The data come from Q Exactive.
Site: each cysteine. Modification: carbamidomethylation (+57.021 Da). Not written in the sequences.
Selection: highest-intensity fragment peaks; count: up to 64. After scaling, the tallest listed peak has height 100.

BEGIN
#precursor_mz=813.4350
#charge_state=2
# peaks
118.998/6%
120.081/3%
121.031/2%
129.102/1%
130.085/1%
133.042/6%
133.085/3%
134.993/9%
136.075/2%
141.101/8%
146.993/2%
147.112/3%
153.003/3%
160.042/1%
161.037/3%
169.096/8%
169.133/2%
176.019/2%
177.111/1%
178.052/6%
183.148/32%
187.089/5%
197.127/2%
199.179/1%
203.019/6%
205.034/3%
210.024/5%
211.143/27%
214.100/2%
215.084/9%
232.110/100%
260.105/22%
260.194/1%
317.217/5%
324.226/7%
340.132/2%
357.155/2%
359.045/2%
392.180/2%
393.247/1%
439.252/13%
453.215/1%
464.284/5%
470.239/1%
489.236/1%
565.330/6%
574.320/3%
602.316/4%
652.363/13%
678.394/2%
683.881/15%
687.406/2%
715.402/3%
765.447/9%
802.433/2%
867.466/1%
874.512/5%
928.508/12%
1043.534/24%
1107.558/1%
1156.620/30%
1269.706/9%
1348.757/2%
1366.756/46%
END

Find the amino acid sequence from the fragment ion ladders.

The precursor's neutral mass is 1624.855 Da, given m/z 813.4350 and charge 2+.

From the C-terminus, the y series, with water plus one proton (19.018) as its origin:
y1 147.112: +128.094 = K
y2 260.194: +113.082 = L/I
y3 317.217: +57.023 = G
y4 464.284: +147.067 = F
y5 565.330: +101.046 = T
y6 652.363: +87.033 = S
y7 765.447: +113.084 = L/I
y8 928.508: +163.061 = Y
y9 1043.534: +115.026 = D
y10 1156.620: +113.086 = L/I
y11 1269.706: +113.086 = L/I
y12 1366.756: +97.050 = P
How far from the last y ion to MH+? 259.11 = maybe C(+57.02) + V, or M + Q; order not shown

The b ladder begins at 1.007 (a proton) and is read from the N-terminus:
b2 260.105: +259.098 = maybe C(+57.02) + V, or M + Q; order not shown
b3 357.155: +97.050 = P
b4 470.239: +113.084 = L/I

So far the sequence reads <259.098>PLLDYLSTFGLK, with masses in place of the unread parts. L = Leu or Ile.

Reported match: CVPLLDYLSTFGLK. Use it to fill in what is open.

The gap of 259.098 is C[Carbamidomethyl]V, calculated 259.099.
The whole peptide comes to 1624.853 Da, against 1624.855 measured.

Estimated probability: 99%
Interpreted peaks: 120.081 is imm. F, 129.102 is y1-18, 130.085 is y1-17, 133.042 is a1, 136.075 is imm. Y, 147.112 is y1, 169.133 is internal VP-28, 183.148 is internal PL-28, 197.127 is internal VP, 211.143 is internal PL, 232.110 is a2, 260.105 is b2, 260.194 is y2, 317.217 is y3, 324.226 is internal PLL, 357.155 is b3, 392.180 is internal LDY, 439.252 is internal PLLD, 464.284 is y4, 470.239 is b4, 565.330 is y5, 602.316 is internal PLLDY, 652.363 is y6, 683.881 is y12^2, 715.402 is internal PLLDYL, 765.447 is y7, 928.508 is y8, 1043.534 is y9, 1156.620 is y10, 1269.706 is y11, 1366.756 is y12